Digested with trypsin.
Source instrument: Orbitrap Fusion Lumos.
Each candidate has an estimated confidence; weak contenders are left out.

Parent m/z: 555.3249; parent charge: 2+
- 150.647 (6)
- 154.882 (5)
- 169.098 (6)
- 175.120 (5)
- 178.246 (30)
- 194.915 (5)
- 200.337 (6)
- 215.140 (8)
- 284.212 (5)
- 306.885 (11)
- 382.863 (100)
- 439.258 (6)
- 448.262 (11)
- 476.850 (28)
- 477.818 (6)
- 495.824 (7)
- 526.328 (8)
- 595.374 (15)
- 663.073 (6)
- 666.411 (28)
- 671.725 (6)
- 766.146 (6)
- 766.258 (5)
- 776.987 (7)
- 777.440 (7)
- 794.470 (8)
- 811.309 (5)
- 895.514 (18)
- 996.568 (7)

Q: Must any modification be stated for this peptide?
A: None.

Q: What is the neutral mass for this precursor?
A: From (m/z − 1.00728) × 2 we get 1108.635 Da.

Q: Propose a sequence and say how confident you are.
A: LTTQAGLHLR, 99%

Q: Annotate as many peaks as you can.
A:
175.120 y1
215.140 b2
439.258 y8-18^2
448.262 y8^2
595.374 y5
666.411 y6
777.440 y7-17
794.470 y7
895.514 y8
996.568 y9

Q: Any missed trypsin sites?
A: Missed sites: 0.

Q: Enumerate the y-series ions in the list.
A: y1, y5, y6, y7, y8 and y9.

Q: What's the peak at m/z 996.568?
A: The ion observed at m/z 996.568 is y9. It represents the last 9 residues (TTQAGLHLR), charge 1+.